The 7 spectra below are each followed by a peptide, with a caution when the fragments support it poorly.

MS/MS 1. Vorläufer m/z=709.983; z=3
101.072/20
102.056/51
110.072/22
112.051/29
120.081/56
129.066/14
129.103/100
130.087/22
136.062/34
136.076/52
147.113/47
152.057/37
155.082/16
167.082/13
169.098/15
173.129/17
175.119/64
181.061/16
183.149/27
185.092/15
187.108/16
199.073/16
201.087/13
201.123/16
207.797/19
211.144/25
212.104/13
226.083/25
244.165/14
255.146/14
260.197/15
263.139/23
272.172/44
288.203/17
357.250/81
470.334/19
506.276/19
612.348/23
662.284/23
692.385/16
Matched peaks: 129.103 [y1-H2O], 357.250 [y3], 102.056 [a1], 147.113 [y1], 226.083 [b2-H2O], 130.087 [y1-NH3], 470.334 [y4], 260.197 [y2]
Candidates, best first: {"ENSS(+79.97)GSKSEDEAELDIPLK": 0.20, "ENS(+79.97)SGSKSEDEAELDIPLK": 0.20, "ENSSGS(+79.97)KSEDEAELDIPLK": 0.10, "ENSSGSKS(+79.97)EDEAELDIPLK": 0.10}
Same sequence; the site is what is uncertain.

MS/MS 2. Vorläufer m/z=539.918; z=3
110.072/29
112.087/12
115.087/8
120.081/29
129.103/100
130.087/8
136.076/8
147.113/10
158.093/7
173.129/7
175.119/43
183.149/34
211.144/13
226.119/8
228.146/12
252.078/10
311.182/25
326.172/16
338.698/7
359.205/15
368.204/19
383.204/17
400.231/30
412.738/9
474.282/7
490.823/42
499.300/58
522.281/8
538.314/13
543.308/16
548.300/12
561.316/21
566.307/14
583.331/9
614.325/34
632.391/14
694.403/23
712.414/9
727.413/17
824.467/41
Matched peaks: 175.119 [y1], 120.081 [immonium F], 561.316 [b5], 543.308 [b5-H2O], 359.205 [y3], 112.087 [immonium R-NH3], 158.093 [y1-NH3], 474.282 [b4]
Candidates, best first: {"RGLFSVGS(+79.97)GGSSSPSR": 0.40, "RGLFSVGSGGSSS(+79.97)PSR": 0.25, "RGLFSVGSGGS(+79.97)SSPSR": 0.15, "RGLFSVGSGGSS(+79.97)SPSR": 0.10}
Same sequence; the site is what is uncertain.

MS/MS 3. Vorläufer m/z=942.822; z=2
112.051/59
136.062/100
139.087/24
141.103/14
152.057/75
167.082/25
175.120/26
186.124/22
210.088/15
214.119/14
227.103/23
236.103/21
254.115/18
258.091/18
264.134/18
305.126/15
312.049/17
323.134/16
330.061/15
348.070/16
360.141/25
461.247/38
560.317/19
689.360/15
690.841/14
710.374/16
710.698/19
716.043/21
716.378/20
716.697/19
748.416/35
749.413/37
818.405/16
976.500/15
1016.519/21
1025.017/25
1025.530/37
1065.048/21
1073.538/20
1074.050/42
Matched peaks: 461.247 [y5], 175.120 [y1], 560.317 [y6], 258.091 [b3-H3PO4], 818.405 [y8], 689.360 [y7]
Candidates, best first: {"S(+79.97)MGS(+79.97)ENGDEEEVGTGAR": 0.90}

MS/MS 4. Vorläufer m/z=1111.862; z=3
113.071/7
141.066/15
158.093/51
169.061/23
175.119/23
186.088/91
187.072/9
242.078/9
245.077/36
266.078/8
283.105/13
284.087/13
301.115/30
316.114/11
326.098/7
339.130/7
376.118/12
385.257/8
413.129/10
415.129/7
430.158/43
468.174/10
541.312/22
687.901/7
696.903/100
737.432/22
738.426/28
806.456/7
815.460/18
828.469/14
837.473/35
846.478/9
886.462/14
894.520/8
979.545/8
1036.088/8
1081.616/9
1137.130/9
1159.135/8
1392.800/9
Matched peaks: 696.903 [y13++], 186.088 [b2], 158.093 [a2], 430.158 [b4], 245.077 [internal DE], 837.473 [y16-H3PO4++], 301.115 [b3], 738.426 [y14-H3PO4++], 169.061 [b2-NH3], 175.119 [y1], 541.312 [y10++], 737.432 [y7], 886.462 [y16++], 284.087 [b3-NH3], 283.105 [b3-H2O], 376.118 [internal DEM], 316.114 [internal ADE], 413.129 [b4-NH3], 1392.800 [y13], 187.072 [internal AD], 1081.616 [y10], 1159.135 [y22-H3PO4++], 385.257 [y3], 687.901 [y13-H2O++]
Candidates, best first: {"NADEMGDSVSDLSQLPTT(+79.97)PTISTRPGPTPLR": 0.85}

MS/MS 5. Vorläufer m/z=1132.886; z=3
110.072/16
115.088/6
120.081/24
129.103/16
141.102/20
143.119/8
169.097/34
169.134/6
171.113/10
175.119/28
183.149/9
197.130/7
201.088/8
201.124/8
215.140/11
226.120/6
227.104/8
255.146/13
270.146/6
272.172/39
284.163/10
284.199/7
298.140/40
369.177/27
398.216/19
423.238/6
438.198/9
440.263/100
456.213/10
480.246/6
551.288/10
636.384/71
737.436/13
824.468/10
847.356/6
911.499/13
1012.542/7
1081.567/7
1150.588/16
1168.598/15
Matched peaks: 440.263 [y4], 636.384 [y6], 298.140 [internal PAE], 272.172 [y2], 169.097 [internal PA], 175.119 [y1], 369.177 [internal PAEA], 120.081 [immonium F], 141.102 [internal PA-CO], 1168.598 [y12-H3PO4], 255.146 [y2-NH3], 911.499 [y9], 737.436 [y7], 215.140 [internal IT], 171.113 [b2], 824.468 [y8], 456.213 [internal PAEAS], 143.119 [a2], 201.124 [internal SI], 201.088 [internal AE], 1081.567 [y11-H3PO4], 197.130 [internal PV], 284.199 [b3], 1012.542 [y10], 423.238 [y4-NH3], 169.134 [internal PV-CO]
Candidates, best first: {"GIITDDAFDSITSLLPAEASLSS(+79.97)TSSTPVPAPR": 0.70, "GIITDDAFDSITSLLPAEASLS(+79.97)STSSTPVPAPR": 0.15}
Same sequence; the site is what is uncertain.

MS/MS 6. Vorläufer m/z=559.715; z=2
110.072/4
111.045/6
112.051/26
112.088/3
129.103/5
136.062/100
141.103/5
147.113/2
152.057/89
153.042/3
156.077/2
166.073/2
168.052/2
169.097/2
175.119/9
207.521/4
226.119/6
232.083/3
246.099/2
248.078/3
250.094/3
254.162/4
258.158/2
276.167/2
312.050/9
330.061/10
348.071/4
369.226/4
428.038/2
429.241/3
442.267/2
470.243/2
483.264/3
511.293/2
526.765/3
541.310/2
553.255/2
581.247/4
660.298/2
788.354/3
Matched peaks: 175.119 [y1], 226.119 [b3-H3PO4], 788.354 [y8-CH4SO], 112.088 [immonium R-NH3], 660.298 [y6-CH4SO], 169.097 [b2-H3PO4], 258.158 [y2-CH4SO]
Candidates, best first: {"S(+79.97)VGAGESEM(+15.99)R": 0.85, "SVGAGES(+79.97)EM(+15.99)R": 0.05}
Same sequence; the site is what is uncertain.

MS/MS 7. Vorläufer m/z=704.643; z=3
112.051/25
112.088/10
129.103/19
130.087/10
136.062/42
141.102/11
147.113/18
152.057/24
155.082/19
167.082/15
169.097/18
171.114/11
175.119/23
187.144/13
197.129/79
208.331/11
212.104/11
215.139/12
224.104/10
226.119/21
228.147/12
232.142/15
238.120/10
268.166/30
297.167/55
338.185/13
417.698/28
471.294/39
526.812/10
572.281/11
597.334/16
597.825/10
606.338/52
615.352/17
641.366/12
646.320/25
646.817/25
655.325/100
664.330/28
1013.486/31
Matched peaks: 197.129 [b2-H2O], 471.294 [y4], 268.166 [b3-H2O], 664.330 [b8-H2O], 226.119 [internal APG], 129.103 [y1-H2O], 147.113 [y1], 187.144 [a2], 641.366 [y6-H3PO4], 215.139 [b2], 130.087 [y1-NH3]
Candidates, best first: {"LTAPGAGNGGGGAS(+79.97)PGATS(+79.97)PNLK": 0.50, "LTAPGAGNGGGGAS(+79.97)PGAT(+79.97)SPNLK": 0.05}
Same sequence; the site is what is uncertain.

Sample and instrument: In terms of species, the sample is from Neurospora crassa. Proteolysis was carried out with trypsin. Run on Q Exactive.